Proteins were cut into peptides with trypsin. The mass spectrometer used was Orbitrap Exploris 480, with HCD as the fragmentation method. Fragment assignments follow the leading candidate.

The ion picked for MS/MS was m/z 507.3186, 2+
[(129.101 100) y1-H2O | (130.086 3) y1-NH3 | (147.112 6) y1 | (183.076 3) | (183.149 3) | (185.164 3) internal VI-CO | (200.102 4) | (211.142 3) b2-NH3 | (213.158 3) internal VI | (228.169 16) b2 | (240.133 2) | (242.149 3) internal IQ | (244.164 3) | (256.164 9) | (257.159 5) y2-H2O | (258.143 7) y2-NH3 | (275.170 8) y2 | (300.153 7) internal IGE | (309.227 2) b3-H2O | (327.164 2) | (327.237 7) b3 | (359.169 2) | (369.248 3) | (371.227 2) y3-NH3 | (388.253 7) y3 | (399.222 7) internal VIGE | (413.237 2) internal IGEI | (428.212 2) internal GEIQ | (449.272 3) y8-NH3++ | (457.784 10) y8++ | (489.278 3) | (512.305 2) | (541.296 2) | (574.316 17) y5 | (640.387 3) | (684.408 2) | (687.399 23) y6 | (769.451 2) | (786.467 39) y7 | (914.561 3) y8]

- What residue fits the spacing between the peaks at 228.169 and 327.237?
  The interval measures 99.068 and matches valine (V), residue mass 99.068.

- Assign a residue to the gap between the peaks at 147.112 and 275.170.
  That is a gap of 128.058, so it matches glutamine (Q) (residue mass 128.059).

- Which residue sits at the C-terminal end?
  Lysine, symbol K.

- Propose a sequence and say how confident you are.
  1. VKVIGEIQK (99%)

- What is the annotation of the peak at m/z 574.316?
  It is y5 at m/z 574.316: the last 5 residues (GEIQK), charge 1+.

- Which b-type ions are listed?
  b2 and b3.

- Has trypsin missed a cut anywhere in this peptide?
  1 (after K2).

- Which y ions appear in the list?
  y1, y2, y3, y5, y6, y7 and y8.